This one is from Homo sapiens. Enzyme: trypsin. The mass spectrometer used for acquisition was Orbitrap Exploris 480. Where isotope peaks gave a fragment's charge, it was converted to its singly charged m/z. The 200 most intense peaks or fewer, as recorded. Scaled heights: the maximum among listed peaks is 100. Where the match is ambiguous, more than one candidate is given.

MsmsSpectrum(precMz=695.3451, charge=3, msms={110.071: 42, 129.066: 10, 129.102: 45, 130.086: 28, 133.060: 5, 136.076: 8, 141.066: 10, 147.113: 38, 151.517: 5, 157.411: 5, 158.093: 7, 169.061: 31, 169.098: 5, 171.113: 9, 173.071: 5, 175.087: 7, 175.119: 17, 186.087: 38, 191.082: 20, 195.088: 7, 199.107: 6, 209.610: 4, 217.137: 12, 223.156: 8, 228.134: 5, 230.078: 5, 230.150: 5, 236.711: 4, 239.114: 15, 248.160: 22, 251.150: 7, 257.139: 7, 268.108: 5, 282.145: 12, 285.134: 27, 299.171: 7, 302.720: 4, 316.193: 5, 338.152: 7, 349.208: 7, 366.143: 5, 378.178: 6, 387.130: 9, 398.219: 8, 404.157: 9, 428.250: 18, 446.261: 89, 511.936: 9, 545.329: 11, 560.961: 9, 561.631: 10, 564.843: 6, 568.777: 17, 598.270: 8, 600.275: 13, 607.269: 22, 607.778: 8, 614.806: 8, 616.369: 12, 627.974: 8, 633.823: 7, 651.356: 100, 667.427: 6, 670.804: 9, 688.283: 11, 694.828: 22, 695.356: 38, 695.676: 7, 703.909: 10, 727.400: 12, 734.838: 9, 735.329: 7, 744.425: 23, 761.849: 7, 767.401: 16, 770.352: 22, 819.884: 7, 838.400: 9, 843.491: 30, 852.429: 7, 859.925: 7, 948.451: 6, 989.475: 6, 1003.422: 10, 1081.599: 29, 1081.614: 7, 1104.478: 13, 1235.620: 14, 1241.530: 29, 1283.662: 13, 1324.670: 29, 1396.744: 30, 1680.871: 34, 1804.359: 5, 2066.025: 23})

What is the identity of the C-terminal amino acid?
Lysine [K].

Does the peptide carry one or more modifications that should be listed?
Yes, it is modified: dioxidation on W3.

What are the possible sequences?
  GQW(+31.99)FHISDTHVQAVPTTK, 90%

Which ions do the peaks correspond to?
imm. H (110.071); y1-H2O (129.102); y1-NH3 (130.086); y1 (147.113); a2 (158.093); b2-NH3 (169.061); int. AV (171.113); b2 (186.087); int. PT (199.107); int. HI-CO (223.156); int. VQ (228.134); y2-H2O (230.150); int. TH (239.114); y2 (248.160); int. HI (251.150); int. FH-CO (257.139); int. FH (285.134); int. VQA (299.171); int. W(+31.99)F-CO (338.152); y3 (349.208); int. W(+31.99)F (366.143); b3-NH3 (387.130); int. FHI (398.219); b3 (404.157); y4-H2O (428.250); y4 (446.261); y5 (545.329); y15 3+ (560.961); y6 (616.369); y12-NH3 2+ (633.823); b11 2+ (670.804); b5 (688.283); y7-NH3 (727.400); b12 2+ (734.838); y7 (744.425); y14 2+ (767.401); b13 2+ (770.352); b14 2+ (819.884); y8 (843.491); b8 (1003.422); y10 (1081.599); b9 (1104.478); b10 (1241.530); y12 (1283.662); y13 (1396.744); y15 (1680.871)